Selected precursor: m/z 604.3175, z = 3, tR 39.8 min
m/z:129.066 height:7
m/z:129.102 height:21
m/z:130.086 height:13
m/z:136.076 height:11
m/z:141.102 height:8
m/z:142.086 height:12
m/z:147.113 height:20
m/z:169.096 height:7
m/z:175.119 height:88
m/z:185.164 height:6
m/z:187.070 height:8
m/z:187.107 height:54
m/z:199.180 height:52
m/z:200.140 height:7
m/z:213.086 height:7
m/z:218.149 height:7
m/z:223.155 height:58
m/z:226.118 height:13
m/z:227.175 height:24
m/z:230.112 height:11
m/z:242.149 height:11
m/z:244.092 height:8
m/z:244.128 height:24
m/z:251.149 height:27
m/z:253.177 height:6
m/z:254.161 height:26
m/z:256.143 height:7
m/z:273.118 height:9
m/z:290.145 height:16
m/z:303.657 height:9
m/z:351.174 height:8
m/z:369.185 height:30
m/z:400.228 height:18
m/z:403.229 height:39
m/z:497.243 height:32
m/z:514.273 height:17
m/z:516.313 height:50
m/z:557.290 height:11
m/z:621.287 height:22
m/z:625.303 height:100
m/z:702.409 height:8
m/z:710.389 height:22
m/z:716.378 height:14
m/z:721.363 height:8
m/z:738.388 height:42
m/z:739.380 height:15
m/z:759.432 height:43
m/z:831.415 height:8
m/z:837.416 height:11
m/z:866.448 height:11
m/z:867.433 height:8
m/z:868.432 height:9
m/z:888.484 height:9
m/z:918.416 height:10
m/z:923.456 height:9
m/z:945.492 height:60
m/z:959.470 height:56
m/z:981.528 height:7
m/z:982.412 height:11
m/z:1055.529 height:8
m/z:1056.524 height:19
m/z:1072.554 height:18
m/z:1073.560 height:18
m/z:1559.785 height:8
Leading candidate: RPDQQLQGEGK(+58.01)IIDR
Certainty: 0.75
Precursor neutral mass: 1809.931 Da
Fragment annotation: y1 = 175.119; int GE = 187.070; int II-CO = 199.180; int PD = 213.086; int II = 227.175; int QL = 242.149; int DQ = 244.092; int GK(+58.01) = 244.128; b2 = 254.161; y2-NH3 = 273.118; y2 = 290.145; b3-H2O = 351.174; b3 = 369.185; y3 = 403.229; b4 = 497.243; y4 = 516.313; b5 = 625.303; y5 = 702.409; a6 = 710.389; b6-NH3 = 721.363; b6 = 738.388; y6 = 759.432; b7 = 866.448; y7 = 888.484; b8 = 923.456; y8 = 945.492; y9-H2O = 1055.529; y9-NH3 = 1056.524; y9 = 1073.560

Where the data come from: Organisms in this study: Caenorhabditis elegans and Homo sapiens. Proteins were subjected to digestion with trypsin. Acquired on Q Exactive HF with HCD.